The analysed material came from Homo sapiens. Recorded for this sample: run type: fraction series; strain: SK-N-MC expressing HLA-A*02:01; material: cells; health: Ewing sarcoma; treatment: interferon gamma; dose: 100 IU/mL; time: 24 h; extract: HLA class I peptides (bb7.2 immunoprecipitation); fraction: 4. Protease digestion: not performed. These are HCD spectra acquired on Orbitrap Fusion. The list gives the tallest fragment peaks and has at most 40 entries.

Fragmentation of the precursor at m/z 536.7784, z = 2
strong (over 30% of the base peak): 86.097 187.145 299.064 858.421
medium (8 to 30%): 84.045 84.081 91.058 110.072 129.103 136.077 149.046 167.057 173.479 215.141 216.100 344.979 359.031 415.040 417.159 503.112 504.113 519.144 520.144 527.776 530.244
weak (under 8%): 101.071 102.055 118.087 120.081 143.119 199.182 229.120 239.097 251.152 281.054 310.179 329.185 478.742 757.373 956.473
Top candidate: TLTNLIHNM(ox), near certain, 99%
PTMs: oxidation on M9; Formula: C45H77N13O15S; Mass error: +3.7 ppm; Matched intensity: 36%; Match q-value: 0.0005; Species: Homo sapiens; Precursor neutral mass: 1071.542 Da; Residues whose order the peaks leave open: T1-L2, N4-L5, H7-M9
Explained peaks: imm L/I 86.097, y1-CH4SO 102.055, imm H 110.072, a2 187.145, b2 215.141, y2-CH4SO 216.100, internal-LTN 329.185, y3 417.159, p-H2O(2+) 527.776, y4 530.244, y6 757.373, y7 858.421